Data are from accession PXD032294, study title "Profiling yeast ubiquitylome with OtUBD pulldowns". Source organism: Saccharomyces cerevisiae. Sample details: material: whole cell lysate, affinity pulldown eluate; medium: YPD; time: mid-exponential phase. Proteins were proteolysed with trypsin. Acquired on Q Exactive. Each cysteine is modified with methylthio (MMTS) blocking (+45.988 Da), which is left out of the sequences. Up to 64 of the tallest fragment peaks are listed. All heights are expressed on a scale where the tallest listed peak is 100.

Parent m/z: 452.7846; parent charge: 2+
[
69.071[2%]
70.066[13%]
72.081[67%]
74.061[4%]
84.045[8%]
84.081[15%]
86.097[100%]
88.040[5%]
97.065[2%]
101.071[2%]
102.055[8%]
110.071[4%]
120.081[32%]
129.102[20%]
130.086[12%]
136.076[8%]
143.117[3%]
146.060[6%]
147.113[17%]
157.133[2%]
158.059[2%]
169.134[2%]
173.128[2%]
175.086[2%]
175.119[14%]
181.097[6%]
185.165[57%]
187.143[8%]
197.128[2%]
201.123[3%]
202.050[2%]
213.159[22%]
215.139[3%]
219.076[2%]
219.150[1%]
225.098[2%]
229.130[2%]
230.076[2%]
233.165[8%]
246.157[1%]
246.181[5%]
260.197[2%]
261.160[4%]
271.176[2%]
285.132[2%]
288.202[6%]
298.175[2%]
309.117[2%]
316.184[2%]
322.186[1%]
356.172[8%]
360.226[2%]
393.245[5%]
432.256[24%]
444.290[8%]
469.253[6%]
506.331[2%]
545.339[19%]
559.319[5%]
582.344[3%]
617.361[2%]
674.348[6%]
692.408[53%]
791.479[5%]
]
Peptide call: LVFLSVAR
ID confidence: 99%
Precursor error: +0.5 ppm; Share of listed intensity explained: 64%; Bond coverage: 6 of 7; Source protein: Adenylate cyclase (CYR1, P08678); Protein positions: 1089-1096; Species: Saccharomyces cerevisiae; Residues the ladder does not order: S5-V6
Marked peaks: imm(V) (72.081), imm(L/I) (86.097), imm(F) (120.081), internal-LS-CO (173.128), y1 (175.119), a2 (185.165), internal-LS (201.123), b2 (213.159), y2-NH3 (229.130), internal-FL-CO (233.165), y2 (246.157), internal-FL (261.160), b3 (360.226), y4 (432.256), y5 (545.339), y6 (692.408), y7 (791.479)